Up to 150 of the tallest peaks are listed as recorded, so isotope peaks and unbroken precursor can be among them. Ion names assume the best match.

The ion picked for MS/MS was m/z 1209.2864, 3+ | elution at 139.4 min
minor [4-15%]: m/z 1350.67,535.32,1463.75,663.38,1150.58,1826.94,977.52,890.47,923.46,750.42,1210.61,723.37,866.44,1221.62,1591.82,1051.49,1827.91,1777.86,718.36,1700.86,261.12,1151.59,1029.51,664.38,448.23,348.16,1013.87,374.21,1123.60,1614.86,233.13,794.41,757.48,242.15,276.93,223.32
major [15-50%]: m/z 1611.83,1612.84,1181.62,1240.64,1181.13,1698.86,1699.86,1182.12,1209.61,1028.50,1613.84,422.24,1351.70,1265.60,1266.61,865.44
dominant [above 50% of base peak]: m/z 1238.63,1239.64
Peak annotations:
ion	m/z
y3 +C[Carbamidomethyl]LR	448.23
y6 +GNV	718.36
y7 +F	865.44
y8 +Y	1028.50
y10 +PI	1238.63
y11 +L	1351.70
y13 +PY	1611.83
y14 +S	1698.86
y15 +Q	1826.94
y20^2	1181.13
b6	723.37
b7 +A	794.41
b8 +E	923.46
b9 +Q	1051.49
b10 +V	1150.58
b11 +D	1265.60
y10-17	1221.62
y19-18^2	1123.60
int(PY-28)	233.13
int(PY)	261.12
int(SPY)	348.16
int(PYL)	374.21
int(PPVQ)	422.24
int(PPVQI)	535.32
int(PPVQIQ)	663.38
int(PPVQIQ)+i	664.38
y7+i	866.44
y8+i	1029.51
b10+i	1151.59
y20^2+i	1181.62
y20^2+2i	1182.12
y10+i	1239.64
y10+2i	1240.64
b11+i	1266.61
y13+i	1612.84
y13+2i	1613.84
y14+i	1699.86
y14+2i	1700.86
What it could be:
- LYFEGLAEQVDPPVQIQSPYLPIYFGNVC[Carbamidomethyl]LR, secure
Modifications: carbamidomethylation on C29
Calculated monoisotopic mass: 3624.8327 Da
Precursor error: +1.3 ppm
Explained intensity: 82%
Bonds covered: 15 of 30
Protein: Mediator of RNA polymerase II transcription subunit 23 (MED23, Q9ULK4)
Position in protein: 932-962
Organism: Homo sapiens
Observed mass: 3624.837 Da

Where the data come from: In terms of species, the sample is from Homo sapiens. Sample conditions: strain: HEK293T; material: cells; genotype: overexpression of FLAG-tagged LARS; extract: anti-FLAG affinity purification, in-gel digest of LARS band. The digest was prepared with trypsin. The instrument in this experiment was Orbitrap Eclipse.